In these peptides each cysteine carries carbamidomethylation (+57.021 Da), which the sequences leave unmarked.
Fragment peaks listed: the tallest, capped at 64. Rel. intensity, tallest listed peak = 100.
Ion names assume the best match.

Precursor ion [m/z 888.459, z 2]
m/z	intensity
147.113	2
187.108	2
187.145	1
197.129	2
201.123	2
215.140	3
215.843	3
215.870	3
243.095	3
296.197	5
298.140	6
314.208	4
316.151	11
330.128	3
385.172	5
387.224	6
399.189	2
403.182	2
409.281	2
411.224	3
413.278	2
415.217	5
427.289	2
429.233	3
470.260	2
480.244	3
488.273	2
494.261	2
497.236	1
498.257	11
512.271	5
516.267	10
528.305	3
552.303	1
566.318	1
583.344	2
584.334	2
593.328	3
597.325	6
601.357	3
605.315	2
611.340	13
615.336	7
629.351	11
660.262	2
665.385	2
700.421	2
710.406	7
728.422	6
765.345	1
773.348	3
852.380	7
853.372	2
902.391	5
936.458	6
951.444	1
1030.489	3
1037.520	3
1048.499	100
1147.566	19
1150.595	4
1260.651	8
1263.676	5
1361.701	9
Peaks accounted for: {"147.113": "y1 +K", "605.315": "y5", "765.345": "y6 +C", "852.380": "y7 +S", "951.444": "y8 +V", "1048.499": "y9 +P", "1147.566": "y10 +V", "1260.651": "y11 +L", "1361.701": "y12 +T", "201.123": "b2 +LS", "316.151": "b3 +D", "415.217": "b4 +V", "516.267": "b5 +T", "629.351": "b6 +L", "728.422": "b7 +V", "1030.489": "y9-H2O", "298.140": "b3-H2O", "498.257": "b5-H2O", "611.340": "b6-H2O", "710.406": "b7-H2O", "387.224": "a4", "488.273": "a5", "601.357": "a6", "700.421": "a7", "187.108": "int(VS)", "187.145": "int(TL-CO)", "197.129": "int(VP)", "215.140": "int(TL)", "296.197": "int(VPV)", "314.208": "int(VTL)", "403.182": "int(SDVT)", "409.281": "int(LVPV)", "413.278": "int(VTLV)", "429.233": "int(DVTL)", "660.262": "int(PVSCSE)"}
Matches:
#1 LSDVTLVPVSCSELEK (0.99)
Elemental formula: C76H130N18O28S
Bond coverage: 11 of 15
Protein match: Putative hydrolase DDAH2 (DDAH2, Q3SX44)
Residues: 252-267
Organism: Bos taurus
Precursor neutral mass: 1774.903 Da

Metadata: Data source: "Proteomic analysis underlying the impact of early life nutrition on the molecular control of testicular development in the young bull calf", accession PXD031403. Source species: Bos taurus. The sample: material: testes parenchyma. The protease here was trypsin. The fragmentation method was HCD, and the measurements were made on Q Exactive.